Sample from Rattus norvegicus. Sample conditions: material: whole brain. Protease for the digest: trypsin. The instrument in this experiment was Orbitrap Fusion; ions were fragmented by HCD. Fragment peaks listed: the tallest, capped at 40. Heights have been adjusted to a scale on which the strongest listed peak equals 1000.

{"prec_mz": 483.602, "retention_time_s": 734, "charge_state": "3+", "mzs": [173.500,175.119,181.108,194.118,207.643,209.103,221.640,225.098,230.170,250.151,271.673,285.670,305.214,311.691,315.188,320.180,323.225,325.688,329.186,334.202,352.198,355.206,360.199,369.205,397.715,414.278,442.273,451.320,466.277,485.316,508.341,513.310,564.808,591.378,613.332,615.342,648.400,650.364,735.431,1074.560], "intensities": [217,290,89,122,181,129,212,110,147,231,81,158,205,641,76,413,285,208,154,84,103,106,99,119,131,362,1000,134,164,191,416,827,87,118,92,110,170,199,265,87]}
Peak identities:
y1 +R: 175.119
y4 +PPP: 466.277
y6 +PS: 650.364
y6^2: 325.688
b1 +[TMTpro]-H: 442.273
b1^2: 221.640
b2^2 +G: 250.151
b3^2 +A: 285.670
b4^2 +S: 329.186
y3-17: 352.198
b4-18^2: 320.180
a1: 414.278
whole tag: 305.214
Likeliest peptide: [TMTpro]-HGASAAPSPPPR (confidence 99%)
Backbone bonds with an ion: 7 of 11
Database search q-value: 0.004
Protein match: TBC1 domain family, member 10b (Predicted) (Tbc1d10b, A6I9M3)
Species: Rattus norvegicus
Measured neutral mass: 1447.784 Da
Order not shown by the fragments: P7-S8